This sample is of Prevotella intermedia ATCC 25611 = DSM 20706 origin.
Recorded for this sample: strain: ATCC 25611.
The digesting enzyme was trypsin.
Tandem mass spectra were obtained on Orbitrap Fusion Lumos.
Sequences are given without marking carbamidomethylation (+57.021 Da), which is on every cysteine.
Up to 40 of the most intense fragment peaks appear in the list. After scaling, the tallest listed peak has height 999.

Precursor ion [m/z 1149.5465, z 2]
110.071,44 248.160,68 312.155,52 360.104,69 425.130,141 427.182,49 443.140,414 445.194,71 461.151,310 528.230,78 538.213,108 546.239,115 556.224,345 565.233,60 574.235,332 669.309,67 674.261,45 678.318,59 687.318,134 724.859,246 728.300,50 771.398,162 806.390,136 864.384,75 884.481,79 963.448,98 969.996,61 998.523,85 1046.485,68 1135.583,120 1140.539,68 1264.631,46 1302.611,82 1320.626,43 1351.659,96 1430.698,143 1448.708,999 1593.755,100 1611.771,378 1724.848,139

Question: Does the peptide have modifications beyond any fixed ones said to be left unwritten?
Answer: Negative.

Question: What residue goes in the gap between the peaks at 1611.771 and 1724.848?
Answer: Gap 113.077: leucine or isoleucine (L/I), residue mass 113.084.

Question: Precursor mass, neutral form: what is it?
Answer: Subtract 1.00728 from the m/z and multiply the result by 2: 2297.078 Da.

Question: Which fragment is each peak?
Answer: 248.160 is y2 +TK, 771.398 is y7, 884.481 is y8 +I, 998.523 is y9 +N, 1135.583 is y10 +H, 1264.631 is y11 +E, 1351.659 is y12 +S, 1448.708 is y13 +P, 724.859 is y13²⁺, 1611.771 is y14 +Y, 806.390 is y14²⁺, 1724.848 is y15 +I, 969.996 is y17²⁺ +TI, 360.104 is b3 +EDD, 461.151 is b4 +T, 574.235 is b5 +I, 687.318 is b6 +I, 1430.698 is y13-H2O, 1593.755 is y14-H2O, 443.140 is b4-H2O, 556.224 is b5-H2O, 669.309 is b6-H2O, 546.239 is a5, 1140.539 is parent-H2O²⁺, 445.194 is internal DDTI, 565.233 is internal PSEHN, 678.318 is internal PSEHNI, 110.071 is imm. H

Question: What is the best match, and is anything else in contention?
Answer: {"EDDTIIYPSEHNIGEVTHTK": "firm, 99%"}

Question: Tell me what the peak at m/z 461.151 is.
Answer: At m/z 461.151: b4, corresponding to the first 4 residues (EDDT), charge 1+.

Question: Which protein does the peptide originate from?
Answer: Cell surface protein (PI172_1433, A0AAD1BK27), residues 22 to 41 (other genes whose proteins hold it: 13).